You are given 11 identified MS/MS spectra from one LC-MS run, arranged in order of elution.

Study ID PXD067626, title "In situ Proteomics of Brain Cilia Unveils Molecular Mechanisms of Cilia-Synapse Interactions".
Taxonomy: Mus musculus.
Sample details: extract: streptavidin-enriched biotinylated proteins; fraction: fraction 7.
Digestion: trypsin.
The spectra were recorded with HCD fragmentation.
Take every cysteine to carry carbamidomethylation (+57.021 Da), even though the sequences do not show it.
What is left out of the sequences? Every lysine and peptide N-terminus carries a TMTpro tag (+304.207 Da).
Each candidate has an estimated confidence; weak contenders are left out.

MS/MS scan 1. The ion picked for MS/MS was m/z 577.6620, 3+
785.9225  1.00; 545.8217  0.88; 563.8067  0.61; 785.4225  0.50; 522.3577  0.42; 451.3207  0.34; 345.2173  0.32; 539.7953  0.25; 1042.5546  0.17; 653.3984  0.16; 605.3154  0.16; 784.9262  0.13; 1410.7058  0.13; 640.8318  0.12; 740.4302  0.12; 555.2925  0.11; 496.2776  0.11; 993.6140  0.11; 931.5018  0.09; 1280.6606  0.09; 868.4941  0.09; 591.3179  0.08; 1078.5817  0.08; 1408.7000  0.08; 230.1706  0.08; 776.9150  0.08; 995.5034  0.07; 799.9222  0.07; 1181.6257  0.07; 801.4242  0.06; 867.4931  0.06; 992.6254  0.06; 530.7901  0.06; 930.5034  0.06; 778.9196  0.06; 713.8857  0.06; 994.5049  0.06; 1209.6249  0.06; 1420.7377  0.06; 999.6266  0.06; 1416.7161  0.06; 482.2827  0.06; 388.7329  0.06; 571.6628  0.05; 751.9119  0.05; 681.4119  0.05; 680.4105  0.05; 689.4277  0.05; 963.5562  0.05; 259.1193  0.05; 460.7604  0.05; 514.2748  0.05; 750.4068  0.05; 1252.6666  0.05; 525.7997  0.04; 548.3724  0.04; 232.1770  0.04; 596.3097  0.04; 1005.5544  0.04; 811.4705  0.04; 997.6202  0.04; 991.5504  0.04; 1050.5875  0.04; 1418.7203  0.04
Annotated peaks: y1 +K 451.3207, y2 +A 522.3577, y3 +M 653.3984, y4 +S 740.4302, y5 +A 811.4705, y8 +SGS 1042.5546, b3 +RLD 689.4277, b3^2+ 345.2173, b4^2+ +S 388.7329, b6^2+ +GS 460.7604, b7 +A 991.5504, b7^2+ 496.2776, b8 +S 1078.5817, b8^2+ 539.7953, b9 +M 1209.6249, b9^2+ 605.3154, b10 +A 1280.6606, b10^2+ 640.8318, b8-H2O^2+ 530.7901, b9-H2O^2+ 596.3097, a7 963.5562, a8 1050.5875, a9 1181.6257, a10 1252.6666, parent-H2O^3+ 571.6628
Sequence: RLDSGSASMAK 99%

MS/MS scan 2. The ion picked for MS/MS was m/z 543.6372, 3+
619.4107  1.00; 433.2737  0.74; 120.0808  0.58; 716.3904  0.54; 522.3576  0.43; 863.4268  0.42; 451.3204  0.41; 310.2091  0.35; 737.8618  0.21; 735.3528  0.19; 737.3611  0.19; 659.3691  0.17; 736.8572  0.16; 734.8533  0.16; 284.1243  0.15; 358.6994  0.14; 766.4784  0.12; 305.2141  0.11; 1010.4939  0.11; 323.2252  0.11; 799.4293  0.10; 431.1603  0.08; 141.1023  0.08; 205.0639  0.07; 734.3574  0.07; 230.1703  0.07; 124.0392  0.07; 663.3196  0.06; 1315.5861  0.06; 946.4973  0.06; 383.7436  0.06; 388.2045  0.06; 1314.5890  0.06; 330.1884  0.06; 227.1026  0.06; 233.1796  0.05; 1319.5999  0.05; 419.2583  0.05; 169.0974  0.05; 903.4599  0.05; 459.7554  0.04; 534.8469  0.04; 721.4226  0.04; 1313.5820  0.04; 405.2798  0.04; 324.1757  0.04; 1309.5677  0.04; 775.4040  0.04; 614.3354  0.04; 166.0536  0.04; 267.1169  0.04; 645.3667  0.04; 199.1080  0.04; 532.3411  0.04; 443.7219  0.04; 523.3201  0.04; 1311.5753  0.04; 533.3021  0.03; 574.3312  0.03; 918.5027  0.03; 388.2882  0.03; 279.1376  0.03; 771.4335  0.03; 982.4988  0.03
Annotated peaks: y1 +K 451.3204, y2 +A 522.3576, y3 +P 619.4107, y3^2+ 310.2091, y4 +F 766.4784, y4^2+ 383.7436, b1 +Q 433.2737, b3 +PE 659.3691, b4 +G 716.3904, b5 +M[Oxidation] 863.4268, b6 +F 1010.4939, b5-CH4SO 799.4293, b6-CH4SO 946.4973, a1 405.2798, a6 982.4988, internal PA-CO 141.1023, internal PA 169.0974, internal PE-CO 199.1080, internal GM[Oxidation] 205.0639, internal PE 227.1026, internal PEG 284.1243, internal PEGM[Oxidation] 431.1603, imm. F 120.0808, whole tag 305.2141
Sequence: QPEGM[Oxidation]FPAK 99%

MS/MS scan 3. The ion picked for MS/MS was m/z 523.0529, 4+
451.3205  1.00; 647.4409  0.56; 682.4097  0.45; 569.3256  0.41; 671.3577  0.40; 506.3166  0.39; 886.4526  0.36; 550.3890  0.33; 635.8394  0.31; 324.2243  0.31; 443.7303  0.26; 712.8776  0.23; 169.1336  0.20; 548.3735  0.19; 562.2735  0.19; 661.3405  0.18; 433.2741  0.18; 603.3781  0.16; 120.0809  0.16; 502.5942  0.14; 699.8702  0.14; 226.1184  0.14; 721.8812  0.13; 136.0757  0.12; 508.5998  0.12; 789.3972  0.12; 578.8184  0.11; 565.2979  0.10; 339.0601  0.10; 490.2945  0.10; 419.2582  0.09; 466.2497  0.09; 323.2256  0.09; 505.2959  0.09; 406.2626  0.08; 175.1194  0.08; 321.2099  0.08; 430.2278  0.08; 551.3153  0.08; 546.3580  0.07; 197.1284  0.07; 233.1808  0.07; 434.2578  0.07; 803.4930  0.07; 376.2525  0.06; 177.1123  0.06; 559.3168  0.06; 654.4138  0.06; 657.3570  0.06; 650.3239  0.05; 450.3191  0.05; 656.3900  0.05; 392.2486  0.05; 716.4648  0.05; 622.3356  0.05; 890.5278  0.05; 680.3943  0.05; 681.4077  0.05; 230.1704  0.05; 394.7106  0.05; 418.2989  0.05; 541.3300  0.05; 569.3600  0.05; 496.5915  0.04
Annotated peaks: y1 +K 451.3205, y2 +V 550.3890, y3 +P 647.4409, y3^2+ 324.2243, b1 +Q 433.2741, b2 +L 546.3580, b3 +G 603.3781, b4 +I 716.4648, b5 +S 803.4930, b6 +S 890.5278, b8^2+ +HE 578.8184, b9^2+ +N 635.8394, b10^2+ +A 671.3577, b11^2+ +T 721.8812, b7-H2O^2+ 505.2959, b11-H2O^2+ 712.8776, internal PV-CO 169.1336, internal PV 197.1284
Sequence: QLGISSHENATPVK 99%

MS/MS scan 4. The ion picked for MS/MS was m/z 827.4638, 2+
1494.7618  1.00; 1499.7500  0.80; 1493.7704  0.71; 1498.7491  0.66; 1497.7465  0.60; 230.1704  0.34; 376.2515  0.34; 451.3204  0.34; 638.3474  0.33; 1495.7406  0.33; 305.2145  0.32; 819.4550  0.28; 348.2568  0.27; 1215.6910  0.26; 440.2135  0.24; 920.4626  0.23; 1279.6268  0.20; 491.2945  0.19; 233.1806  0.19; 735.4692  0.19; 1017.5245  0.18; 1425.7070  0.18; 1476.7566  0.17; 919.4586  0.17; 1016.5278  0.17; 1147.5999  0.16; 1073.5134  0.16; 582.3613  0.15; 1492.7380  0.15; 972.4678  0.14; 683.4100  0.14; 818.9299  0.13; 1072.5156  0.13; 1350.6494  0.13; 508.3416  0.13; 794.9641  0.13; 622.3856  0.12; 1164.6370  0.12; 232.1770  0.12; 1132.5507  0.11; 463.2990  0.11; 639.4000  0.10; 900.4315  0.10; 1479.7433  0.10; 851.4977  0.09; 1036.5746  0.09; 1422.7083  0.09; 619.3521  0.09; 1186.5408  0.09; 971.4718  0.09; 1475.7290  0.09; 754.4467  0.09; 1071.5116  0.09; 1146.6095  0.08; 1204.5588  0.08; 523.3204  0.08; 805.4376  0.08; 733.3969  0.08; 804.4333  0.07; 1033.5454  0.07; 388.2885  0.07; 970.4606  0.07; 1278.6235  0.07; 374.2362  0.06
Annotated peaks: y1 +K 451.3204, y2 +G 508.3416, y3 +N 622.3856, y4 +L 735.4692, b1 +W 491.2945, b2 +Q 619.3521, b3 +N 733.3969, b4 +A 804.4333, b5 +D 919.4586, y8-NH3 1146.6095, a1 463.2990, whole tag 305.2145
Sequence: WQNADLNGK 90%

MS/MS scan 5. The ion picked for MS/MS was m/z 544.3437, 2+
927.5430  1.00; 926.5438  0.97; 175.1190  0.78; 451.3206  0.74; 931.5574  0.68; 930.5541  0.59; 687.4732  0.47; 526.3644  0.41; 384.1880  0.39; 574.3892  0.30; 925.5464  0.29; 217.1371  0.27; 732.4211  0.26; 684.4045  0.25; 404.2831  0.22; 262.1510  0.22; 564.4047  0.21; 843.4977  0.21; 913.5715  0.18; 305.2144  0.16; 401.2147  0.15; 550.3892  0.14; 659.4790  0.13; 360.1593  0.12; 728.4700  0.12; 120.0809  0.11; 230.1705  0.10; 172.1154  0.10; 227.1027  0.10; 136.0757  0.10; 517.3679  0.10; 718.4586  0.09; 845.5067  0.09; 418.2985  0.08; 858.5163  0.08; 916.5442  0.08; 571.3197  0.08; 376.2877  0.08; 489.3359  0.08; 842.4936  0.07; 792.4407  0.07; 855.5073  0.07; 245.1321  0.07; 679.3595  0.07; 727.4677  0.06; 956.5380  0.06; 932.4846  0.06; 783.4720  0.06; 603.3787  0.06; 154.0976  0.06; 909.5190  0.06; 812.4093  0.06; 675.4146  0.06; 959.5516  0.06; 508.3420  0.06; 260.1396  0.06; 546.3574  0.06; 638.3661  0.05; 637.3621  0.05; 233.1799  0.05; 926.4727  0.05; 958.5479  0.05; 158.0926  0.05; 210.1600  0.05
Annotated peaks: y1 +R 175.1190, y3 +PE 401.2147, y5 +GI 571.3197, y6 +L 684.4045, b1 +V 404.2831, b2 +L 517.3679, b3 +G 574.3892, b4 +I 687.4732, b6 +PE 913.5715, y1-NH3 158.0926, y3-NH3 384.1880, a1 376.2877, a4 659.4790, whole tag 305.2144
Sequence: VLGIPER 90%

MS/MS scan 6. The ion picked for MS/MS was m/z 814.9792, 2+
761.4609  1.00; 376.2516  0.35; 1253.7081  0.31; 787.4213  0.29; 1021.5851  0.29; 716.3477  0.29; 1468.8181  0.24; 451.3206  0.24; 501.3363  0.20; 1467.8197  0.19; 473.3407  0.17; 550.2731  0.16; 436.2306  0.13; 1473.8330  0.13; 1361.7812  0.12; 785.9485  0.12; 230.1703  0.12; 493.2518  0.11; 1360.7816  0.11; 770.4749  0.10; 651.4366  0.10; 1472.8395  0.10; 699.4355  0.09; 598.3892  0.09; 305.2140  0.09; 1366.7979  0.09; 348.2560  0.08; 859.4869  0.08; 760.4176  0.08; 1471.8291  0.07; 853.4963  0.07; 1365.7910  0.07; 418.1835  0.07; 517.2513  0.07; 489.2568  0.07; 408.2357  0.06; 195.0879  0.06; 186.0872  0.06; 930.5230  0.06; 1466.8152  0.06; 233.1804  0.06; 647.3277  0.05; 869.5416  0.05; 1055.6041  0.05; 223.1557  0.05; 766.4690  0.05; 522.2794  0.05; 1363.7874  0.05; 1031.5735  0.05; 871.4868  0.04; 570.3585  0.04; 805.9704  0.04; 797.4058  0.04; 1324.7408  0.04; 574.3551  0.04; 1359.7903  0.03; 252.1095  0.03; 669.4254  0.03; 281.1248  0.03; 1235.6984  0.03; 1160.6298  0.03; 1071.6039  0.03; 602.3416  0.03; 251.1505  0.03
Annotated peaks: y1 +K 451.3206, y2 +F 598.3892, y3 +T 699.4355, y4 +A 770.4749, y5 +V 869.5416, y7 +GE 1055.6041, y9 +PT 1253.7081, b1 +A 376.2516, b3 +PT 574.3551, b5 +GE 760.4176, b6 +V 859.4869, b7 +A 930.5230, b8 +T 1031.5735, y9-H2O 1235.6984, b9-H2O 1160.6298, a1 348.2560, parent-H2O^2+ 805.9704, whole tag 305.2140
Sequence: APTGEVATFK 99%

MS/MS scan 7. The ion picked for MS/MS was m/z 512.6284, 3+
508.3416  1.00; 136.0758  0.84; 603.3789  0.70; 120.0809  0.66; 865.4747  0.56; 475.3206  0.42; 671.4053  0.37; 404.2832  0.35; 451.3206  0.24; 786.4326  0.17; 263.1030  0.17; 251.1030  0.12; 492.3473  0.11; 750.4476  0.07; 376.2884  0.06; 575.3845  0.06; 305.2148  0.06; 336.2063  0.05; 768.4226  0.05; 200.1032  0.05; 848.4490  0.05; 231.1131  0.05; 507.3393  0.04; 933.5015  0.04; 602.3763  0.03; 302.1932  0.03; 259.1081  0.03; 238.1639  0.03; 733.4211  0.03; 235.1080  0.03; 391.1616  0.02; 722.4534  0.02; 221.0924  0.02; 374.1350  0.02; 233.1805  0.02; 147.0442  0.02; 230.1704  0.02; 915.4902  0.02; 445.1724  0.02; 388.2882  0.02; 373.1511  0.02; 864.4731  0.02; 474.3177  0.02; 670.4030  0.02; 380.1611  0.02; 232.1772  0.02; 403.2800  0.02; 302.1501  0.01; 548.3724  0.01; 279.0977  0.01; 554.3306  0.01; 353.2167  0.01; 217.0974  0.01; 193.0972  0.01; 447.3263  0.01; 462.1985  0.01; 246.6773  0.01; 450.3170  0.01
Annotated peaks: y1 +K 451.3206, y2 +G 508.3416, y3 +Y 671.4053, y3^2+ 336.2063, y4 +D 786.4326, y5 +F 933.5015, b1 +V 404.2832, b2 +A 475.3206, b3 +Q 603.3789, b4 +F 750.4476, b5 +D 865.4747, y4-H2O 768.4226, y5-H2O 915.4902, b4-NH3 733.4211, b5-NH3 848.4490, a1 376.2884, a2 447.3263, a3 575.3845, a4 722.4534, internal YG-CO 193.0972, internal AQ 200.1032, internal YG 221.0924, internal FD-CO 235.1080, internal DY-CO 251.1030, internal FD 263.1030, internal DY 279.0977, internal QFD 391.1616, internal AQFD 462.1985, imm. F 120.0809, imm. Y 136.0758, whole tag 305.2148
Sequence: VAQFDYGK 99%

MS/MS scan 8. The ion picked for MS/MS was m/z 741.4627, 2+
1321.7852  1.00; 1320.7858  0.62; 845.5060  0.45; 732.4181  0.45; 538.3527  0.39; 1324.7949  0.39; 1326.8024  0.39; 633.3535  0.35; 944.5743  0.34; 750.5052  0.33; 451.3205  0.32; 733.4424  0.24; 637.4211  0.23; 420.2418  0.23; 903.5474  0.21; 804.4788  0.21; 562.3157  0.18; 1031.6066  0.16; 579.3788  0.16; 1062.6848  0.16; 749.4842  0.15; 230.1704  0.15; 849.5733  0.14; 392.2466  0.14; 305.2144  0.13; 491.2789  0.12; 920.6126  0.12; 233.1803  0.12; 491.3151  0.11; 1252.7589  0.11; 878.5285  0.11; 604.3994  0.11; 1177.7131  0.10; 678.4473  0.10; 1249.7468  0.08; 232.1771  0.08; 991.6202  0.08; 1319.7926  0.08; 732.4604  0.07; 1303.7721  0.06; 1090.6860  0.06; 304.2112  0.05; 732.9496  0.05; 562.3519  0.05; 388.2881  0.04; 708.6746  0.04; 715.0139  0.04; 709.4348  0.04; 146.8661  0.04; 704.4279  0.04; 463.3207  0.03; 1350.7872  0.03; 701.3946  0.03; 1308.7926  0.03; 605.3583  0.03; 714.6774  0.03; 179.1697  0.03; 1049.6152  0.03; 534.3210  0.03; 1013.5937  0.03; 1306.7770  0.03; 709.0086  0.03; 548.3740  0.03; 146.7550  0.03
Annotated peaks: y1 +K 451.3205, y2 +S 538.3527, y3 +V 637.4211, y4 +L 750.5052, y5 +V 849.5733, y6 +A 920.6126, y8 +AA 1062.6848, b1 +D 420.2418, b2 +A 491.2789, b3 +A 562.3157, b4 +A 633.3535, b5 +V 732.4181, b6 +L 845.5060, b7 +V 944.5743, b8 +S 1031.6066, b8-H2O 1013.5937, a1 392.2466, a3 534.3210, a4 605.3583, a5 704.4279, parent-H2O^2+ 732.4604, parent-NH3^2+ 732.9496, whole tag 305.2144
Sequence: DAAAVLVSK 99%

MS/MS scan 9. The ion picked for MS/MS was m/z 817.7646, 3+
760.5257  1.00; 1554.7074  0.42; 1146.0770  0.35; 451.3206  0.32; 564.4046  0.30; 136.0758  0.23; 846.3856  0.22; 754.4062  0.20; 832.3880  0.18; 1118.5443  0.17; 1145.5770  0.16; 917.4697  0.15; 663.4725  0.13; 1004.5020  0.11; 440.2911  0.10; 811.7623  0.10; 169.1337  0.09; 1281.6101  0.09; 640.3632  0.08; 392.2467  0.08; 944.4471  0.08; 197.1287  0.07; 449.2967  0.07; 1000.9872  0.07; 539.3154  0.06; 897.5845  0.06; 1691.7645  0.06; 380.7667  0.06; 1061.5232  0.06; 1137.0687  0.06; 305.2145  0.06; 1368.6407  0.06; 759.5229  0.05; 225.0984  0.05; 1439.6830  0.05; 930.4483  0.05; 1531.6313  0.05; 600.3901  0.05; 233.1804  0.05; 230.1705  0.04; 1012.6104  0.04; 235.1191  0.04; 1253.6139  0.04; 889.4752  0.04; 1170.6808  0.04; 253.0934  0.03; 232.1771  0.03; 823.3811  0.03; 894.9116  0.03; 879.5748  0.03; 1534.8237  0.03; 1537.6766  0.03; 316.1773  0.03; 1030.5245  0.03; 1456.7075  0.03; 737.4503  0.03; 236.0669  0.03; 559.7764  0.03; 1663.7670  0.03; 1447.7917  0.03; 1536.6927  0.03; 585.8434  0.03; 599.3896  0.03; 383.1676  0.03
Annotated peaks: y1 +K 451.3206, y2 +I 564.4046, y3 +V 663.4725, y4 +P 760.5257, y4^2+ 380.7667, y5 +H 897.5845, y5^2+ 449.2967, y6 +D 1012.6104, y8 +SA 1170.6808, y8^2+ 585.8434, y11 +GGY 1447.7917, y12 +S 1534.8237, y16^2+ 1030.5245, b1 +S 392.2467, b2 +F 539.3154, b3 +T 640.3632, b4 +N 754.4062, b5 +Y 917.4697, b6 +S 1004.5020, b7 +G 1061.5232, b8 +G 1118.5443, b9 +Y 1281.6101, b10 +S 1368.6407, b11 +A 1439.6830, b12 +D 1554.7074, b13 +H 1691.7645, b13^2+ 846.3856, b14^2+ +P 894.9116, b15^2+ +V 944.4471, b16^2+ +I 1000.9872, b12-H2O 1536.6927, b12-NH3 1537.6766, a5 889.4752, a9 1253.6139, a13 1663.7670, parent-H2O^3+ 811.7623, internal PV-CO 169.1337, internal PV 197.1287, internal DH-CO 225.0984, internal HP 235.1191, internal DH 253.0934, imm. Y 136.0758, whole tag 305.2145
Sequence: SFTNYSGGYSADHPVIK 99%

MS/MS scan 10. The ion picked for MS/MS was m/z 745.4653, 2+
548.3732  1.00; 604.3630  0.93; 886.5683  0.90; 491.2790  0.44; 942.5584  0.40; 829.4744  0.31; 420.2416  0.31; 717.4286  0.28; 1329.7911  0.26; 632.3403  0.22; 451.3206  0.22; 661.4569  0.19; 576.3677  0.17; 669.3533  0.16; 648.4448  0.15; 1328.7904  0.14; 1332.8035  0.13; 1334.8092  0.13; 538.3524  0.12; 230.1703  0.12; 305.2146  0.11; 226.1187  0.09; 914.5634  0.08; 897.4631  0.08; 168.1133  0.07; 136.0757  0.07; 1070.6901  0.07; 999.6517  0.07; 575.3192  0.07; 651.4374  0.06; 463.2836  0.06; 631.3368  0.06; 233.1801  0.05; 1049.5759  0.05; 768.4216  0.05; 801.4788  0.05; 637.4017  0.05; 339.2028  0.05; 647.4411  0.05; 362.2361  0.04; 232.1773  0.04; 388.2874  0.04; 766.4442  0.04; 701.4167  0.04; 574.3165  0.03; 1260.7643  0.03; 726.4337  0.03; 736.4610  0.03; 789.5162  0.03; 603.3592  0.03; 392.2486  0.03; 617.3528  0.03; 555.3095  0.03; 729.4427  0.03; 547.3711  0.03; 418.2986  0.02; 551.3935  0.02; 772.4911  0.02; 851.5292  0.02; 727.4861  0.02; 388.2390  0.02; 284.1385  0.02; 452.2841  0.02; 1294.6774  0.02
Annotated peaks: y1 +K 451.3206, y2 +P 548.3732, y3 +L 661.4569, y4 +Q 789.5162, y5 +P 886.5683, y6 +L 999.6517, y7 +A 1070.6901, b1 +D 420.2416, b2 +A 491.2790, b3 +L 604.3630, b4 +P 701.4167, b5 +Q 829.4744, b6 +L 942.5584, y4-NH3 772.4911, a1 392.2486, a2 463.2836, a3 576.3677, a5 801.4788, a6 914.5634, parent-H2O^2+ 736.4610, internal PQ 226.1187, internal LPQ 339.2028, internal LPQL 452.2841, whole tag 305.2146
Sequence: DALPQLPK 99%

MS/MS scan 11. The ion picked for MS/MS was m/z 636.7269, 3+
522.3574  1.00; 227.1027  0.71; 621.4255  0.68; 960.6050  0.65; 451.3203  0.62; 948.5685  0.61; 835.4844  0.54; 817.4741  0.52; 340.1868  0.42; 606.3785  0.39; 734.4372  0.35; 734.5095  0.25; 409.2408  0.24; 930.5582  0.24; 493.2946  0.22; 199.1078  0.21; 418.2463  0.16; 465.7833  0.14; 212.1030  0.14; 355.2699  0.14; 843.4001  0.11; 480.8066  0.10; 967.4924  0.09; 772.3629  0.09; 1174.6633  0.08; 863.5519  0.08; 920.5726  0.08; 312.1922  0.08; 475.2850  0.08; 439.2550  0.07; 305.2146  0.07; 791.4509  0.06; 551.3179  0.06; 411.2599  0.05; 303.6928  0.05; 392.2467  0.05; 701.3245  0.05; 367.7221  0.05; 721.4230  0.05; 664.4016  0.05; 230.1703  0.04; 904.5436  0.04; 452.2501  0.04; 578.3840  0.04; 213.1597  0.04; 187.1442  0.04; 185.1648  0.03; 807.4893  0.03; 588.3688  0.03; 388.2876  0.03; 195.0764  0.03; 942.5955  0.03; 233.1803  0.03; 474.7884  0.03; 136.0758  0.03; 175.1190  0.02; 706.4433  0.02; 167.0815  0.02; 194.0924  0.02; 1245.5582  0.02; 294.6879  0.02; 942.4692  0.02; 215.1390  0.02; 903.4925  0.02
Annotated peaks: y1 +K 451.3203, y2 +A 522.3574, y3 +V 621.4255, y4 +I 734.5095, y5 +E 863.5519, y6 +P 960.6050, y6^2+ 480.8066, b1 +S 392.2467, b2 +T 493.2946, b3 +L 606.3785, b4 +Q 734.4372, b5 +T 835.4844, b6 +L 948.5685, b8 +PE 1174.6633, y6-H2O 942.5955, b2-H2O 475.2850, b3-H2O 588.3688, b5-H2O 817.4741, b6-H2O 930.5582, a3 578.3840, a4 706.4433, a5 807.4893, a6 920.5726, internal IV-CO 185.1648, internal TL-CO 187.1442, internal PE-CO 199.1078, internal IV 213.1597, internal TL 215.1390, internal PE 227.1027, internal TLP 312.1922, internal LPE 340.1868, internal PEIV 439.2550, whole tag 305.2146
Sequence: STLQTLPEIVAK 99%